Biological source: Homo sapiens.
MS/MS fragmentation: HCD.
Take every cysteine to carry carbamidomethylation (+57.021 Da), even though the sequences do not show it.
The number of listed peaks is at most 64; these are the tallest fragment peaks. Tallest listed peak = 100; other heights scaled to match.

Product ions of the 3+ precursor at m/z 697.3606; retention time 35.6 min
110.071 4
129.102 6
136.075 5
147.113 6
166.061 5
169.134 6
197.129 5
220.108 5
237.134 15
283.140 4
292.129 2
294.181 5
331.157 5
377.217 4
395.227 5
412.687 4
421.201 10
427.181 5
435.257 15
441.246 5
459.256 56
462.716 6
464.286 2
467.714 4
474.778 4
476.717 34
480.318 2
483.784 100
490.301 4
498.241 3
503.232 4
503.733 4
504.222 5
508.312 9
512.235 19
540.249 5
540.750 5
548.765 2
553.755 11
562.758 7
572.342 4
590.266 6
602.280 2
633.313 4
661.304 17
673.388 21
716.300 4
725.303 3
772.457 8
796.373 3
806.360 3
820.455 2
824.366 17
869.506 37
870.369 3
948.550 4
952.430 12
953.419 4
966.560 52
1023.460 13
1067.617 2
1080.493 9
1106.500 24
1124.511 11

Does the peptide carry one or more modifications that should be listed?
The answer is no.

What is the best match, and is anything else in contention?
VHTDHAYQATPPVTIPGSAK
Match probability: 99%

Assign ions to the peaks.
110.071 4 immonium H
129.102 6 y1-H2O
136.075 5 immonium Y
147.113 6 y1
166.061 5 unassigned
169.134 6 internal PV-CO
197.129 5 internal PV
220.108 5 unassigned
237.134 15 b2
283.140 4 unassigned
292.129 2 internal YQ
294.181 5 internal PPV
331.157 5 b6^2+
377.217 4 unassigned
395.227 5 internal TPPV
412.687 4 b7^2+
421.201 10 unassigned
427.181 5 unassigned
435.257 15 y9^2+
441.246 5 y5-H2O
459.256 56 y5
462.716 6 unassigned
464.286 2 unassigned
467.714 4 b8-H2O^2+
474.778 4 y10-H2O^2+
476.717 34 b8^2+
480.318 2 unassigned
483.784 100 y10^2+
490.301 4 unassigned
498.241 3 unassigned
503.232 4 b9-H2O^2+
503.733 4 b9-H2O^2+ isotope
504.222 5 unassigned
508.312 9 internal PPVTI
512.235 19 b9^2+
540.249 5 unassigned
540.750 5 unassigned
548.765 2 unassigned
553.755 11 b10-H2O^2+
562.758 7 b10^2+
572.342 4 y6
590.266 6 b5
602.280 2 b11-H2O^2+
633.313 4 a6
661.304 17 b6
673.388 21 y7
716.300 4 unassigned
725.303 3 unassigned
772.457 8 y8
796.373 3 a7
806.360 3 b7-H2O
820.455 2 unassigned
824.366 17 b7
869.506 37 y9
870.369 3 unassigned
948.550 4 y10-H2O
952.430 12 b8
953.419 4 unassigned
966.560 52 y10
1023.460 13 b9
1067.617 2 y11
1080.493 9 unassigned
1106.500 24 b10-H2O
1124.511 11 b10

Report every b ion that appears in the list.
b2, b5, b6, b7, b8, b9 and b10.

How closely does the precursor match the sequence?
The m/z calculates to 697.3604, so the error is +0.3 ppm.

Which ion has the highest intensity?
The peak at m/z 483.784 belongs to y10^2+, i.e. the last 10 residues (PPVTIPGSAK), charge 2+.

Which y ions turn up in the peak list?
y1, y5, y6, y7, y8, y9, y10 and y11.